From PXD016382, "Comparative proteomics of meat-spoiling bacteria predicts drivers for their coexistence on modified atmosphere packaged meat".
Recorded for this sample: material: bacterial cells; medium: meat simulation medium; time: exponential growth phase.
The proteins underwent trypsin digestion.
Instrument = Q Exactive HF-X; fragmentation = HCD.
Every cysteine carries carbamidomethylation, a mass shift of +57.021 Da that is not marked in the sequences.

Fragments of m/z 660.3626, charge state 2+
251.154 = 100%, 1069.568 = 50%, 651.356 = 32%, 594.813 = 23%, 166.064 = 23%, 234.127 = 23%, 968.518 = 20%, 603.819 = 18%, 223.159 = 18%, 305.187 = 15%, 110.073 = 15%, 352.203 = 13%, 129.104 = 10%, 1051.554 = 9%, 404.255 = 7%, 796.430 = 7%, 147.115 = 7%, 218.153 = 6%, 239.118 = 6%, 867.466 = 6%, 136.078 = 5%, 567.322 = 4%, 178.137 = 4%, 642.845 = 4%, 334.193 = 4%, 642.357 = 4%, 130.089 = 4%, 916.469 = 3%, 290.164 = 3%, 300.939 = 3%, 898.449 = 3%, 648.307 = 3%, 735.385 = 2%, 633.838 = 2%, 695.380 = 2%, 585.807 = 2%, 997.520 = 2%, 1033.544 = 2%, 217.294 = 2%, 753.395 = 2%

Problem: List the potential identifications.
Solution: LHTTATQYVSAK
Confidence in the match: near certain

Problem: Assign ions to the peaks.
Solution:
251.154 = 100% b2, 1069.568 = 50% y10, 651.356 = 32% parent-H2O++, 594.813 = 23% y11-H2O++, 166.064 = 23% unknown, 234.127 = 23% unknown, 968.518 = 20% y9, 603.819 = 18% y11++, 223.159 = 18% a2, 305.187 = 15% y3, 110.073 = 15% imm H, 352.203 = 13% b3, 129.104 = 10% y1-H2O, 1051.554 = 9% y10-H2O, 404.255 = 7% y4, 796.430 = 7% y7, 147.115 = 7% y1, 218.153 = 6% y2, 239.118 = 6% int(HT), 867.466 = 6% y8, 136.078 = 5% imm Y, 567.322 = 4% y5, 178.137 = 4% unknown, 642.845 = 4% unknown, 334.193 = 4% b3-H2O, 642.357 = 4% unknown, 130.089 = 4% y1-NH3, 916.469 = 3% b8, 290.164 = 3% unknown, 300.939 = 3% unknown, 898.449 = 3% b8-H2O, 648.307 = 3% unknown, 735.385 = 2% b7-H2O, 633.838 = 2% unknown, 695.380 = 2% y6, 585.807 = 2% unknown, 997.520 = 2% b9-H2O, 1033.544 = 2% unknown, 217.294 = 2% unknown, 753.395 = 2% b7

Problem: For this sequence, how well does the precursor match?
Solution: theoretical_mz=660.3513; error=+17.1 ppm.